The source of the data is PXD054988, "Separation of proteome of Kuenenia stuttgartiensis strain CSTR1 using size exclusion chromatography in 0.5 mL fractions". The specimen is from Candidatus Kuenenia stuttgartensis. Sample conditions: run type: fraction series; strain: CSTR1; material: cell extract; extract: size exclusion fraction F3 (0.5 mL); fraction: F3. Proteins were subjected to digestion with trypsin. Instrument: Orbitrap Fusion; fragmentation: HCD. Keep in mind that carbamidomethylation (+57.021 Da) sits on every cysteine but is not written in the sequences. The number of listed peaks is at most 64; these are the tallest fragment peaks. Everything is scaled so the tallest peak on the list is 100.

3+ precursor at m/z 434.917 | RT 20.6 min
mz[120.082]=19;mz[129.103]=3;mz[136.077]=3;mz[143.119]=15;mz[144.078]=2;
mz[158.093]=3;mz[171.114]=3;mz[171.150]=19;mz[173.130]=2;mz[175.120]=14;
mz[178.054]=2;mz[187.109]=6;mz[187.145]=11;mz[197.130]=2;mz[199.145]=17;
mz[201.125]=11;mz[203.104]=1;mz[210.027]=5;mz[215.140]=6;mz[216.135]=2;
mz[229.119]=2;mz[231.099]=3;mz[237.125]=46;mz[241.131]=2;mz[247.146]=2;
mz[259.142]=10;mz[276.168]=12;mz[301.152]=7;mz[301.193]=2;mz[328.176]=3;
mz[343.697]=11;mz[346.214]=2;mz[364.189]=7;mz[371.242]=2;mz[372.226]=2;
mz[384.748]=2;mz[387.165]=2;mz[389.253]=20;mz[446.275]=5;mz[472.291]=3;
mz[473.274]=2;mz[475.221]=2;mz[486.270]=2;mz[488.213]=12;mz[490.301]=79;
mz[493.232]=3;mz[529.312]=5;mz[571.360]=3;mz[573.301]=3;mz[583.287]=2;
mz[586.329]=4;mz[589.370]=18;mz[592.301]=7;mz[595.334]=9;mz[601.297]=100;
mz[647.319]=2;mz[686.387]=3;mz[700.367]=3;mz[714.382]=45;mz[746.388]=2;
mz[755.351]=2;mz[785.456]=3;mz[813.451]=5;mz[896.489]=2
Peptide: ITRDDIVTLTR
Confidence in the match: secure, 99%
Runners-up: nothing close
Monoisotopic mass: 1301.7303 Da; Intensity explained: 66%; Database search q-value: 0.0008; Source protein: Glutamate synthase (NADPH) large chain (KsCSTR_24380, Q1Q3W5); Residues: 490-500; Taxon: Kuenenia stuttgartiensis; Neutral mass: 1301.729 Da; Stretches of unproven order: none
Marked peaks:
y1-NH3 158.09
int(VT-CO) 173.13
y1 175.12
a2 187.15
b2-H2O 197.13
int(VT) 201.13
b2 215.14
int(DI) 229.12
y2-NH3 259.14
y2 276.17
b5++ 301.15
b3 371.24
y3-NH3 372.23
int(RDD) 387.17
y3 389.25
y4-H2O 472.29
y4-NH3 473.27
b4 486.27
int(TRDD) 488.21
y4 490.30
y5-H2O 571.36
a5 573.30
b5-H2O 583.29
y10-H2O++ 586.33
y5 589.37
y10++ 595.33
b5 601.30
a6 686.39
b6 714.38
a7 785.46
b7 813.45
b8-H2O 896.49